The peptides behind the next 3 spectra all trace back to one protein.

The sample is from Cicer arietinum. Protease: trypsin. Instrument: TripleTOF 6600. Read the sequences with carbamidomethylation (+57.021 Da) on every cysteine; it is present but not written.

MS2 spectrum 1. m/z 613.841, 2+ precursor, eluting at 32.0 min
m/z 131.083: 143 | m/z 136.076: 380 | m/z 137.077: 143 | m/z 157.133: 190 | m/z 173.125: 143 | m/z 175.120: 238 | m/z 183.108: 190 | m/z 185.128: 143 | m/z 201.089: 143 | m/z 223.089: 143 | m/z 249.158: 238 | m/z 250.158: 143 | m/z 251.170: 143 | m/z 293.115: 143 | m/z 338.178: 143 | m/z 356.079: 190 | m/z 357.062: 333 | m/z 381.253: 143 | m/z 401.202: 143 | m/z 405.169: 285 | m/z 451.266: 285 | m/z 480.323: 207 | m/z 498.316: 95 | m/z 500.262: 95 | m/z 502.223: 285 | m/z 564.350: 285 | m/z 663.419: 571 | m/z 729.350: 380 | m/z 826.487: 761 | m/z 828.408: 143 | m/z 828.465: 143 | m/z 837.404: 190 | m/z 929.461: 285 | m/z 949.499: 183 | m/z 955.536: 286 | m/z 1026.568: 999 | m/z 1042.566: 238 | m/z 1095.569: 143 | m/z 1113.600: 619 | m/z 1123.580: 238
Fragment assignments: 175.120 y1 +R; 338.178 y2 +Y; 451.266 y3 +L; 564.350 y4 +L; 663.419 y5 +V; 826.487 y6 +Y; 955.536 y7 +E; 1026.568 y8 +A; 1113.600 y9 +S; 401.202 b4; 1095.569 y9-H2O; 173.125 a2; 201.089 int(AE); 293.115 int(EY); 136.076 immonium Y
Assignment: LSAEYVLLYR
Probability correct: 0.99

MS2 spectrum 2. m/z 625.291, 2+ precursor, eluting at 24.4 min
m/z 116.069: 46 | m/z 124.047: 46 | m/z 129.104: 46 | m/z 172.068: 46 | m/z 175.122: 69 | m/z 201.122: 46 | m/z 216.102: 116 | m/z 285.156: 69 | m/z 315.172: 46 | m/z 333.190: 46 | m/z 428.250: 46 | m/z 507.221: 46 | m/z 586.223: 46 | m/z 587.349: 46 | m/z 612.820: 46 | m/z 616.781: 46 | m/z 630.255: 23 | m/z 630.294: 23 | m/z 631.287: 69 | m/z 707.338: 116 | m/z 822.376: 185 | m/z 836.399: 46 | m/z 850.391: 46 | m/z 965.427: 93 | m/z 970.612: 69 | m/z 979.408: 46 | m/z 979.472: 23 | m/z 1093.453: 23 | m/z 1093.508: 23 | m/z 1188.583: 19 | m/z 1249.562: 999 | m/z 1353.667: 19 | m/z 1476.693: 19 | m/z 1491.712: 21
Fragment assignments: 175.122 y1 +R; 333.190 y3 +SA; 707.338 y6 +TIC; 836.399 y7 +E; 965.427 y8 +E; 285.156 b3 +NGL; 315.172 y3-H2O; 616.781 precursor-NH3^2+
Assignment: NGLEETICSAR
Probability correct: 0.90

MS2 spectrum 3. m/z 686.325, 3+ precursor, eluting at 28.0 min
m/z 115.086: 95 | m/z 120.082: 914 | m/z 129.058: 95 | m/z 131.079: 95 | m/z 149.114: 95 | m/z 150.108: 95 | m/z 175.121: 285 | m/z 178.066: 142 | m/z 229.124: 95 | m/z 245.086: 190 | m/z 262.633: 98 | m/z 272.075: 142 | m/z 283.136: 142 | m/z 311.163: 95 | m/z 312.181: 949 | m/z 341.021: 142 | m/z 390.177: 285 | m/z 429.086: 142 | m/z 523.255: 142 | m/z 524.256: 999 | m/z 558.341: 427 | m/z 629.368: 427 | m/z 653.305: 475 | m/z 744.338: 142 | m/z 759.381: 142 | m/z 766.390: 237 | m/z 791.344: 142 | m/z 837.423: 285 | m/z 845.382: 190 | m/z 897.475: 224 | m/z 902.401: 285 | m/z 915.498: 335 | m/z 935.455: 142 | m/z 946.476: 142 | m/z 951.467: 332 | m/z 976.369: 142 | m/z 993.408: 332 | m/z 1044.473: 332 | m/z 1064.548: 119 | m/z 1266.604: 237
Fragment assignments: 175.121 y1 +R; 312.181 y2 +H; 524.256 y4 +PD; 262.633 y4^2+; 653.305 y5 +E; 766.390 y6 +L; 837.423 y7 +A; 951.467 y8 +N; 1064.548 y9 +I; 1266.604 y11 +DS; 390.177 b3 +FNQ; 791.344 b6 +CQL; 993.408 b8 +DS; 976.369 b8-NH3; 120.082 immonium F
Assignment: FNQCQLDSINALEPDHR
Probability correct: 0.99

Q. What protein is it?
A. Legumin J-like (LOC101501269, A0A1S2XVG1).

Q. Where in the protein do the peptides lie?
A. FNQCQLDSINALEPDHR (33-49), NGLEETICSAR (352-362), LSAEYVLLYR (399-408).

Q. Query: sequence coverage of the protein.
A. They account for 38 of the protein's 532 residues (7%).